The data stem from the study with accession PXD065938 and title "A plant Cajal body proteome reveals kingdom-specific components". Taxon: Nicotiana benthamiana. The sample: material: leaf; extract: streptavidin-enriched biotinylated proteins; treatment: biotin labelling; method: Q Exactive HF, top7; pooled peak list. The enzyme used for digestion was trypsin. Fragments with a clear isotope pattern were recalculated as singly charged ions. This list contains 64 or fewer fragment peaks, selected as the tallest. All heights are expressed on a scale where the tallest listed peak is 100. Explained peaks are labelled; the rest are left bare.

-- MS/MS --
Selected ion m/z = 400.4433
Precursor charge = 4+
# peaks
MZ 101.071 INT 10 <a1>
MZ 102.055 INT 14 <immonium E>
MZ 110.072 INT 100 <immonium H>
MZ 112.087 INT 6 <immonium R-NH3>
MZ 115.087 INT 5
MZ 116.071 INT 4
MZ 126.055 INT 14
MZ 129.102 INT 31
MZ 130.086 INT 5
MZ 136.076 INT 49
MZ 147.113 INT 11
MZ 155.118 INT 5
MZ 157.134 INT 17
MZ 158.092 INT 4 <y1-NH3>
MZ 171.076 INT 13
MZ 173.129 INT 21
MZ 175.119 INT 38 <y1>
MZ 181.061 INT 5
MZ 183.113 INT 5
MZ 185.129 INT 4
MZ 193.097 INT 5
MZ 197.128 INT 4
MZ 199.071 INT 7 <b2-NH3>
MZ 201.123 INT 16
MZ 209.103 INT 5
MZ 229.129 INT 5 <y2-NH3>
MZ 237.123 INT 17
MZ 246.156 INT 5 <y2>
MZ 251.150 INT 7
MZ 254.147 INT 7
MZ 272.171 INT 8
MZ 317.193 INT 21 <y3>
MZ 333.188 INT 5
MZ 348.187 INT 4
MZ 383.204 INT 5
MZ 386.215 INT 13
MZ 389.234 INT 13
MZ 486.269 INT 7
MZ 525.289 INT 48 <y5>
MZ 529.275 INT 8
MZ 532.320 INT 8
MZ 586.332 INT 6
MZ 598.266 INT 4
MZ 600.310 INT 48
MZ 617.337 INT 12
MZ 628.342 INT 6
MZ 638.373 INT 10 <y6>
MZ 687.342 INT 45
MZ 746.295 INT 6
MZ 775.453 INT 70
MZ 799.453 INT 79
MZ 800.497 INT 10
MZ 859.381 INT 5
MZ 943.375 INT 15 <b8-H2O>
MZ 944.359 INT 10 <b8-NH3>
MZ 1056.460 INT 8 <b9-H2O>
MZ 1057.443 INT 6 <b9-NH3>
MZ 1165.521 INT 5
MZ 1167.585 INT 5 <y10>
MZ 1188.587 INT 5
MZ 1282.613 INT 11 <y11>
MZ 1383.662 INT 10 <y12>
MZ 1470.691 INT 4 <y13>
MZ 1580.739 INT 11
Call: QSTDRDEELHAAAR (almost certain)
Mods: none | Calculated monoisotopic mass: 1597.7445 Da | Mass error: -0.2 ppm | Backbone bonds with an ion: 9 of 13 | Residues whose order the peaks leave open: R5-E8, H10-A11